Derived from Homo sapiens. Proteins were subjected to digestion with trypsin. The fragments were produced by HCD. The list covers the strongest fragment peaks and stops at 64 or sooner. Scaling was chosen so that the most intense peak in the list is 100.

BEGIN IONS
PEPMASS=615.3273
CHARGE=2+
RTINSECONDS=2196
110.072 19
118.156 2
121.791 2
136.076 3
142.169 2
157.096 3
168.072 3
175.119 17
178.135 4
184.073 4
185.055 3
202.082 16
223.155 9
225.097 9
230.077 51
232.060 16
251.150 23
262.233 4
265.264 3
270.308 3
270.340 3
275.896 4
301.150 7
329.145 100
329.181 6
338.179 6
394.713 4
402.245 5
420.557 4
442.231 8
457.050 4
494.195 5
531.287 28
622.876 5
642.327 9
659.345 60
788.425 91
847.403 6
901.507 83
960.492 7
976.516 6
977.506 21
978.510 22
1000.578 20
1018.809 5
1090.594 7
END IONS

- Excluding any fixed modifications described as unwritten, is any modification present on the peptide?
  Yes, as follows: deamidation on Q6.

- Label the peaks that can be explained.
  {"175.119": "y1", "202.082": "a2", "230.077": "b2", "301.150": "a3", "329.145": "b3", "394.713": "y6(2+)", "402.245": "y3", "442.231": "b4", "531.287": "y4", "788.425": "y6", "901.507": "y7", "1000.578": "y8"}

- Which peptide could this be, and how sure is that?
  NDVLKQ[Deamidated]EVQR
Probability correct: 99%

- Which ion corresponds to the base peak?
  Identity of m/z 329.145: b3 - the first 3 residues (NDV), charge 1+.